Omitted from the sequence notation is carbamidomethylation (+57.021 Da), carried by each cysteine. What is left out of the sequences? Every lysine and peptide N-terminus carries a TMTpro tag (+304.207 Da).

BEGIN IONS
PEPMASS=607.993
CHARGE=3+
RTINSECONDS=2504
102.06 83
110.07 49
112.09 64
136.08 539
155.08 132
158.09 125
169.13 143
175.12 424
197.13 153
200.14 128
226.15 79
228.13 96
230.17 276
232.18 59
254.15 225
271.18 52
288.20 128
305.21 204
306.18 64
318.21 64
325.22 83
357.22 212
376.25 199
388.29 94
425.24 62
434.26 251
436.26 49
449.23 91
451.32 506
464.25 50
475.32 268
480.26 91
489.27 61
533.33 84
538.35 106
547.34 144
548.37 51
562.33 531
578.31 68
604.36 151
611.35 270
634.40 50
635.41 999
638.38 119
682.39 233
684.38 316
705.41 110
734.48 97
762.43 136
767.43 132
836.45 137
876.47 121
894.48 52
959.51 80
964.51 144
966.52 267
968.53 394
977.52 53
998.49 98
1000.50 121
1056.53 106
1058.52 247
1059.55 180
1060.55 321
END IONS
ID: EIGTGNTYACK (99%)
Mods: only the fixed ones
Calculated monoisotopic mass: 1820.9588 Da
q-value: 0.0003
Observed mass: 1820.957 Da
Order taken from the database: none
Assigned peaks:
136.08 imm. Y
451.32 y1
1060.55 y6
611.35 y2
434.26 b1
682.39 y3
305.21 cleaved tag
604.36 b3
547.34 b2
762.43 b5
876.47 b6
705.41 b4
102.06 imm. E
959.51 b7-H2O
306.18 y2^2+
977.52 b7

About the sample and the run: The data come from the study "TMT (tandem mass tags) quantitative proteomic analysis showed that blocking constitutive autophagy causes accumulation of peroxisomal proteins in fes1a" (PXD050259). Organism of origin: Arabidopsis thaliana. The study asks how autophagy contributes to acquired thermotolerance in Arabidopsis lacking the HSP70 co-chaperone FES1a. atg7 and atg7 fes1a seedlings were heat-acclimated, exposed to lethal heat stress and allowed to recover for 24 h, with unstressed seedlings as controls, in three biological replicates. Proteomes were compared by TMT quantitative proteomics. Nine-day-old seedlings were lysed in SDT buffer, digested with trypsin by FASP, and 100 µg peptides per sample were TMT-labelled. The pooled peptides were fractionated and analysed by LC-MS/MS on a Q Exactive HF. Recorded for this sample: material: seedlings; medium: MS solid medium. Digestion was done with trypsin. Tandem mass spectra were obtained on Q Exactive HF by means of HCD fragmentation.